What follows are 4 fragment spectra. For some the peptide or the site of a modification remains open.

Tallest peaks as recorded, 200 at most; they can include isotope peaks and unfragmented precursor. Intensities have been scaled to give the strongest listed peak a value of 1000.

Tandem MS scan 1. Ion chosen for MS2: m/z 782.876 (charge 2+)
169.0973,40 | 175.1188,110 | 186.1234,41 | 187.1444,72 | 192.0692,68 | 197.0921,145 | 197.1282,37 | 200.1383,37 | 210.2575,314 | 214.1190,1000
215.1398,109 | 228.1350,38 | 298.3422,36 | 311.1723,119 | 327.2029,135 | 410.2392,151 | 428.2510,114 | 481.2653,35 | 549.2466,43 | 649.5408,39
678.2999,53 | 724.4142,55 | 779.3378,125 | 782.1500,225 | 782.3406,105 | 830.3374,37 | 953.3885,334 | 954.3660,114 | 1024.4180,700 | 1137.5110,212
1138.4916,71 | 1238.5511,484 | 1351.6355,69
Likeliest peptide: GK[Acetyl]VSEQDVKDMMR [20%]; [Acetyl]-GKVSEQDVKDMMR [5%]
The site of the modification is ambiguous.
Neutral mass: 1563.737 Da
Fragment assignments under the best match: 175.1188 [y1], 200.1383 [a2], 228.1350 [b2], 327.2029 [b3], 1238.5511 [y10]

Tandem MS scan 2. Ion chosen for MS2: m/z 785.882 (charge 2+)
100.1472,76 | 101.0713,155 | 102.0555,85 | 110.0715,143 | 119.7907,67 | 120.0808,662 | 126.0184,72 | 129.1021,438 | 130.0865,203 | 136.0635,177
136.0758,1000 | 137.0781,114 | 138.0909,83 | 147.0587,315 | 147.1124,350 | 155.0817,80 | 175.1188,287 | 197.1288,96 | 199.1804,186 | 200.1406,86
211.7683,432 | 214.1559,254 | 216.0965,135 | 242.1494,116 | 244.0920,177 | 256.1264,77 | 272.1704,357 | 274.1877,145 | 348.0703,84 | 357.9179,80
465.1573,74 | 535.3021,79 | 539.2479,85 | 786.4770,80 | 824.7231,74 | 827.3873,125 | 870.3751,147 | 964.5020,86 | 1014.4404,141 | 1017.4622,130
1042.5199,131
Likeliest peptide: unknown
Neutral mass: 1569.749 Da

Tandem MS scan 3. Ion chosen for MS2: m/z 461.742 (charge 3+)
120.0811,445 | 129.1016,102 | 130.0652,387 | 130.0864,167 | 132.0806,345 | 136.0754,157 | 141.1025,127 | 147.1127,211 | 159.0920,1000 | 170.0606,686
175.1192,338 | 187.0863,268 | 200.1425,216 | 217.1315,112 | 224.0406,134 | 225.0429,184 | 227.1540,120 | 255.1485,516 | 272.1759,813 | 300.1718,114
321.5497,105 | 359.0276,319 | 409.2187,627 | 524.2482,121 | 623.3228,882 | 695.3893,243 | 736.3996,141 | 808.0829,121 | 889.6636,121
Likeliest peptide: unassigned
Neutral mass: 1382.204 Da

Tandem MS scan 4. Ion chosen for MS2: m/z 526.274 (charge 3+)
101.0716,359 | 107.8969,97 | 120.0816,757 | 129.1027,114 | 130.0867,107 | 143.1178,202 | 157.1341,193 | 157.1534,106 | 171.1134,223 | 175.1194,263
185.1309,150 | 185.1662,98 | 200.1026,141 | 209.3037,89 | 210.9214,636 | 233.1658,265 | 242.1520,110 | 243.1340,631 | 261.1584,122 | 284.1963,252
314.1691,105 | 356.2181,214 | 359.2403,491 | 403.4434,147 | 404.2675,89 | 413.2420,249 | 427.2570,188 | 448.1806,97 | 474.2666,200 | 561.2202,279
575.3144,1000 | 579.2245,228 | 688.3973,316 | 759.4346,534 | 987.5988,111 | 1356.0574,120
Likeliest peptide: unknown
Neutral mass: 1575.800 Da

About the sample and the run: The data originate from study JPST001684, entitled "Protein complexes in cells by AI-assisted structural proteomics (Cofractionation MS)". Sample organism: Bacillus subtilis subsp. subtilis str. 168. Digested with trypsin. Measured on Q Exactive.